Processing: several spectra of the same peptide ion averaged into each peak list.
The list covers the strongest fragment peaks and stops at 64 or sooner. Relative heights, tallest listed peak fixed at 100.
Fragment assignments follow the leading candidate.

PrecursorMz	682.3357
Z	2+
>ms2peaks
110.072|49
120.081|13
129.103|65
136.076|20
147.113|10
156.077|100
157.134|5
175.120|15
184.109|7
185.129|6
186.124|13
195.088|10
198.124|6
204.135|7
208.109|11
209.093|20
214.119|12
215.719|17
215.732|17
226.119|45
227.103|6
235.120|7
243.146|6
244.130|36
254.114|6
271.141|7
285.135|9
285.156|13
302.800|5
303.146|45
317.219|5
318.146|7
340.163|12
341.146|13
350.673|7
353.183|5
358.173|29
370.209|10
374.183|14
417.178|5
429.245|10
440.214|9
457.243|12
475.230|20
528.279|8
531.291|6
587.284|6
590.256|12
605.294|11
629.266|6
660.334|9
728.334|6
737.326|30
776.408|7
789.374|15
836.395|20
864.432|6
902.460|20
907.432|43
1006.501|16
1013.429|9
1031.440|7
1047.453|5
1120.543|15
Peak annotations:
m/z 156.077: y1 +H
m/z 303.146: y2 +F
m/z 374.183: y3 +A
m/z 475.230: y4 +T
m/z 590.256: y5 +D
m/z 737.326: y6 +F
m/z 836.395: y7 +V
m/z 907.432: y8 +A
m/z 1006.501: y9 +V
m/z 1120.543: y10 +N
m/z 244.130: b2 +DK
m/z 358.173: b3 +N
m/z 457.243: b4 +V
m/z 528.279: b5 +A
m/z 285.135: y2-H2O
m/z 226.119: b2-H2O
m/z 227.103: b2-NH3
m/z 340.163: b3-H2O
m/z 341.146: b3-NH3
m/z 440.214: b4-NH3
m/z 429.245: a4
m/z 186.124: int(NV-CO)
m/z 214.119: int(NV)
m/z 243.146: int(KN)
m/z 285.156: int(NVA)
m/z 110.072: imm H
m/z 120.081: imm F
Suggested sequence: DKNVAVFDTAFH [0.99]
Formula: C62H90N16O19
Calculated monoisotopic mass: 1362.6568 Da
Source protein: Acetate kinase (ackA, P0A6A3)
Residues: 143-154

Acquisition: The analysed material came from Escherichia coli. Ions fragmented via HCD.